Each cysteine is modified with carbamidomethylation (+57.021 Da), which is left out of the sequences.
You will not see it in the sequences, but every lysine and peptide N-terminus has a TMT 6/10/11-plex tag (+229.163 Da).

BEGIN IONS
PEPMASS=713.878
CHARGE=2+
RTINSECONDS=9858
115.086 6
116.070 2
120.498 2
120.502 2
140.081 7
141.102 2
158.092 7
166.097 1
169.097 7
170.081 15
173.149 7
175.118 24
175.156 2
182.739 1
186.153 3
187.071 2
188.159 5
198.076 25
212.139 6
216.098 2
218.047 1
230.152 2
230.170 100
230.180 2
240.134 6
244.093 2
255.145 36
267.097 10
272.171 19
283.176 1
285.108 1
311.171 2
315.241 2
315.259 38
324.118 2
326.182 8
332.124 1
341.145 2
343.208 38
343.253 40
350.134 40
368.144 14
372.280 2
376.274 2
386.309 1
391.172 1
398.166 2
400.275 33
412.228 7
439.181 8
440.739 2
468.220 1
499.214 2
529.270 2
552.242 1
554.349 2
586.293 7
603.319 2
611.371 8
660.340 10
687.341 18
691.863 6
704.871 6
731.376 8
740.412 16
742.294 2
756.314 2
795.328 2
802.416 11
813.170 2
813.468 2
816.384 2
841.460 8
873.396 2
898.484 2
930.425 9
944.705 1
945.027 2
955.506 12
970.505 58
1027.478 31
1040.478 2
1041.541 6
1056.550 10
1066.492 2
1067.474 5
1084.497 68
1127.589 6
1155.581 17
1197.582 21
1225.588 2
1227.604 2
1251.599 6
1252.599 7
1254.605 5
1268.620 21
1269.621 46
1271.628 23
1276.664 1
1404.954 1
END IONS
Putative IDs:
- LGPGGETGGEAPR, probability 0.99
PTMs: only the fixed ones
Chemical formula: C57[13C]4H100N17[15N]O21
Calculated monoisotopic mass: 1425.7415 Da
Backbone bonds with an ion: 12 of 12
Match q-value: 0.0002
Source protein: Uncharacterized protein (CHLRE_12g517050v5, A8J6A9)
Residues: 97-109
Neutral mass: 1425.741 Da
Ions assigned:
175.118: y1
272.171: y2
343.208: y3
529.270: y5
586.293: y6
687.341: y7
816.384: y8
873.396: y9
930.425: y10
1027.478: y11
1084.497: y12
343.253: b1
400.275: b2
554.349: b4
611.371: b5
740.412: b6
841.460: b7
898.484: b8
955.506: b9
1155.581: b11
158.092: y1-NH3
255.145: y2-NH3
326.182: y3-NH3
1066.492: y12-H2O
1067.474: y12-NH3
315.259: a1
372.280: a2
813.468: a7
1127.589: a11
704.871: precursor-H2O++
141.102: internal AP-CO
169.097: internal AP
187.071: internal GE
216.098: internal TGG
244.093: internal GGE
341.145: internal PGGE
499.214: internal PGGETG
230.170: tag ion

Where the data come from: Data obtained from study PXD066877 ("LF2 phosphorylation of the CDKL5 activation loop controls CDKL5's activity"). The material is from Chlamydomonas reinhardtii. Experimental condition: method: TMT 6-plex, Q Exactive Plus. Proteins were digested with trypsin. Dissociation method: HCD.